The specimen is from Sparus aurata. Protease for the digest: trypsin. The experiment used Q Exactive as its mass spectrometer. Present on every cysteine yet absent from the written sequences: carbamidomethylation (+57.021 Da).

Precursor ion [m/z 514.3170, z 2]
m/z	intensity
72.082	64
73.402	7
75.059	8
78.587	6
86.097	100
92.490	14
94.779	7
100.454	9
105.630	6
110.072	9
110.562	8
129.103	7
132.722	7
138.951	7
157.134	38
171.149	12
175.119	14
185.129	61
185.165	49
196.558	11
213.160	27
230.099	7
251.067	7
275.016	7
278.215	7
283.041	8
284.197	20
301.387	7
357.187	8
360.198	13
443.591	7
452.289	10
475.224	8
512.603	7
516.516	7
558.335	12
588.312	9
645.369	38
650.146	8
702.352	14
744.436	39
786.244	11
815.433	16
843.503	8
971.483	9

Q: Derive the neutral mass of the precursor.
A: By the relation M = (m/z − 1.00728) × 2, M is 1026.619 Da.

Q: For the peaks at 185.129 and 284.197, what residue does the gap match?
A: Peak-to-peak difference 99.068; matches valine (V), residue mass 99.068.

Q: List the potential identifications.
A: ALVVSALAQR (99%)

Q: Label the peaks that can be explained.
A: 86.097 (imm. L/I); 72.082 (imm. V); 185.129 (b2+); 744.436 (y7+); 645.369 (y6+); 157.134 (a2+); 284.197 (b3+); 175.119 (y1+); 558.335 (y5+); 452.289 (b5-H2O+); 843.503 (y8+); 357.187 (y3-NH3+)
Probably mixed in: LVLNIDNAR, charge 2, m/z 514.30; its peaks: 213.160 (b2+); 360.198 (y3+); 475.224 (y4+); 588.312 (y5+); 702.352 (y6+); 815.433 (y7+)